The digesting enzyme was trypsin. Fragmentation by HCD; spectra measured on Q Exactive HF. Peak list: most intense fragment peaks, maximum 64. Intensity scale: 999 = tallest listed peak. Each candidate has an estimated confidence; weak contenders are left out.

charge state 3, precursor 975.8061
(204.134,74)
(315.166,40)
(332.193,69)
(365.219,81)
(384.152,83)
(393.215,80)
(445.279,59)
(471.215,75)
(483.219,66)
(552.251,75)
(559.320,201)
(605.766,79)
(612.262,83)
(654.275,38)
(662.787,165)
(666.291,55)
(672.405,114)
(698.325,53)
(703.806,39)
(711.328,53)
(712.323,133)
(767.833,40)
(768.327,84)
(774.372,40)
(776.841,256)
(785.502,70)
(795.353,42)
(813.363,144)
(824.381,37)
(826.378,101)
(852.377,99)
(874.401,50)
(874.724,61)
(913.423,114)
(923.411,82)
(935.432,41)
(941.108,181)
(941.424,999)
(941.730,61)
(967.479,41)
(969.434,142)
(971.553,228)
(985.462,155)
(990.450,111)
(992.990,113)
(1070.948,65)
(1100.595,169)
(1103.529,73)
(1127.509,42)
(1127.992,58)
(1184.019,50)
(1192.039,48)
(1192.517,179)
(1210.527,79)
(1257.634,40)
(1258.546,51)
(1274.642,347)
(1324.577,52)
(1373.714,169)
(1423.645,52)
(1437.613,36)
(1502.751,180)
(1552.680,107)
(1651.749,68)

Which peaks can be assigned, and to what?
{"204.134": "y2", "315.166": "y3-NH3", "332.193": "y3", "384.152": "int PGDN", "445.279": "y4", "471.215": "b7++", "483.219": "int PGDNV", "552.251": "b4", "559.320": "y5", "605.766": "b10++", "612.262": "int PGDNVE", "654.275": "b11-NH3++", "662.787": "b11++", "666.291": "b5", "672.405": "y6", "703.806": "b12-NH3++", "712.323": "b12++", "767.833": "b13-H2O++", "768.327": "b13-NH3++", "776.841": "b13++", "795.353": "b6-H2O", "813.363": "b6", "826.378": "b14++", "913.423": "a7", "923.411": "b7-H2O", "941.424": "b7", "971.553": "y9", "992.990": "y18++", "1070.948": "b18++", "1100.595": "y10", "1192.517": "b10-H2O", "1210.527": "b10", "1274.642": "y11", "1324.577": "b11", "1373.714": "y12", "1423.645": "b12", "1502.751": "y13", "1552.680": "b13", "1651.749": "b14"}

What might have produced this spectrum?
EREHNFQPGDNVEVC(pam)EGELINLQGK
Posterior probability: 0.90

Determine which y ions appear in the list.
y2, y3, y4, y5, y6, y9, y10, y11, y12, y13 and y18.

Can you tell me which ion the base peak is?
m/z 941.424 represents b7, namely the first 7 residues (EREHNFQ), charge 1+.

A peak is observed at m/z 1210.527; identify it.
Peak m/z 1210.527 -> b10: the first 10 residues (EREHNFQPGD), charge 1+.

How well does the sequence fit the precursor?
Theoretical m/z = 975.7980, thus error = +8.3 ppm.